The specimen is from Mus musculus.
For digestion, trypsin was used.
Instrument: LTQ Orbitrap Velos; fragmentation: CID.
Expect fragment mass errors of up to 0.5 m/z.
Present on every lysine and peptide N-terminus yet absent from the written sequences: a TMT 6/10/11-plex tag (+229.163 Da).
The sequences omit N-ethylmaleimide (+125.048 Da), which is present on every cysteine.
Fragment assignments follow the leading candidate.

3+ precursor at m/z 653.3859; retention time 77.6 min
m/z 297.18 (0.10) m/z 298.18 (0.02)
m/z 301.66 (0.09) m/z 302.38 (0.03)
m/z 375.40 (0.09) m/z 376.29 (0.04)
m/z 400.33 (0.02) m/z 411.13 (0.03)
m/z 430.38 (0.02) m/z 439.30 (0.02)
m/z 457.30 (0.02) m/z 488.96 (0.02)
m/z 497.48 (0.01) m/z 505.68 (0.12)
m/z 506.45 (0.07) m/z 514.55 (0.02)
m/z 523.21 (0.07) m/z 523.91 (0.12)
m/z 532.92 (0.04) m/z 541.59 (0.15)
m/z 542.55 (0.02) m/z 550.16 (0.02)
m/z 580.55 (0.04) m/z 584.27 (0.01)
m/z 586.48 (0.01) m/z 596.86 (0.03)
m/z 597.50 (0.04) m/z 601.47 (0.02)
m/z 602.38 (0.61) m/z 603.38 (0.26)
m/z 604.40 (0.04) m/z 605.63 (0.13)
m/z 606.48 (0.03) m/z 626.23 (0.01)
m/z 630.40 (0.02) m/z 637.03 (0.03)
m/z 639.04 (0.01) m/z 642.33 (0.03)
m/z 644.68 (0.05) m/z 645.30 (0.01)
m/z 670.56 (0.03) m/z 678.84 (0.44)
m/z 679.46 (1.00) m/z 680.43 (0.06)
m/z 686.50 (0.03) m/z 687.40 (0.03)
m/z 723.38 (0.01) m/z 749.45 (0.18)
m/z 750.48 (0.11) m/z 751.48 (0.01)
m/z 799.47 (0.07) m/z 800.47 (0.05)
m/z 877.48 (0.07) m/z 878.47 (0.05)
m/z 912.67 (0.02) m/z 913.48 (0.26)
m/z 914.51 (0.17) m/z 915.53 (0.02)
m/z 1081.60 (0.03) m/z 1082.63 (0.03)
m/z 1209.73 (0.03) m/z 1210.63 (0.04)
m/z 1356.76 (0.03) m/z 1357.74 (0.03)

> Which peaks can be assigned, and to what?
- y3 +PEK, 602.38
- y3^2, 301.66
- y4 +F, 749.45
- y4^2, 375.40
- y5 +Q, 877.48
- y7^2 +PA, 523.21
- y8^2 +N, 580.55
- y9^2 +I, 637.03
- b4, 686.50
- b5 +I, 799.47
- b6 +N, 913.48
- b6^2, 457.30
- b7^2 +P, 505.68
- b8 +A, 1081.60
- b8^2, 541.59
- b9 +Q, 1209.73
- b9^2, 605.63
- b10 +F, 1356.76
- b10^2, 678.84
- y3+i, 603.38
- y4+i, 750.48
- y5+i, 878.47
- b6+i, 914.51

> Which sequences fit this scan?
1. EITIINPAQFPEK [99%]

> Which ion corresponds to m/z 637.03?
Ion y9^2 is the peak at m/z 637.03: the last 9 residues (INPAQFPEK), charge 2+.